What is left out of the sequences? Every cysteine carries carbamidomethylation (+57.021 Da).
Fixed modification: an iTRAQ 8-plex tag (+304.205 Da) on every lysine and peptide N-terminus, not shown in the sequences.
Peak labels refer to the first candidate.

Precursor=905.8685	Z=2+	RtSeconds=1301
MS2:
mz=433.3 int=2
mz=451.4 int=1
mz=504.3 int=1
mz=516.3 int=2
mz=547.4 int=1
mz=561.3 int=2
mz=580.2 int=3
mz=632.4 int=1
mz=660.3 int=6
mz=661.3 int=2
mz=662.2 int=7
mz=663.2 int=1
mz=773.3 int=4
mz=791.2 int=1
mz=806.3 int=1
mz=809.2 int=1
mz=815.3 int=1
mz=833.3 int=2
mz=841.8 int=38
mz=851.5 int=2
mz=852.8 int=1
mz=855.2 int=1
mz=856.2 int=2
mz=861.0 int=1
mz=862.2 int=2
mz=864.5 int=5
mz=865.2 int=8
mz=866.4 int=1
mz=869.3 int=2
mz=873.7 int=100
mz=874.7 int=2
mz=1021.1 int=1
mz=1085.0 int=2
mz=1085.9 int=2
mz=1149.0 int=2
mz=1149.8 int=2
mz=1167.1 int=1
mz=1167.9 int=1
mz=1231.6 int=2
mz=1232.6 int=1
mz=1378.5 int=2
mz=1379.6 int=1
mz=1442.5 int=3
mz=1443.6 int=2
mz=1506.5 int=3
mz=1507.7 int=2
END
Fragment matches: b2 at 433.3, y4 at 580.2, b4 at 662.2, b4 13C at 663.2, b8 at 1231.6, b8 13C at 1232.6
Match: GANDFM[+15.9949]CDEM[+15.9949]ER, probability 0.90
Modifications: oxidation on M6 and oxidation on M10
Elemental formula: C64[13C]7H111N20[15N]O28S3
Monoisotopic mass: 1809.7275 Da
Precursor error: -2.8 ppm
Share of listed intensity explained: 7%
Backbone bonds with an ion: 3 of 11
Order not shown by the fragments: G1-A2, N3-D4, F5-D8, E9-R12

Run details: Taxonomy: Rattus rattus. Sample details: material: INS-1E insulinoma cells; strain: INS-1E. Digestion was done with trypsin. The peptide ions were fragmented by CID; the mass spectrometer was LTQ Orbitrap Velos. Fragment masses are of low resolution, good to about 0.5 m/z.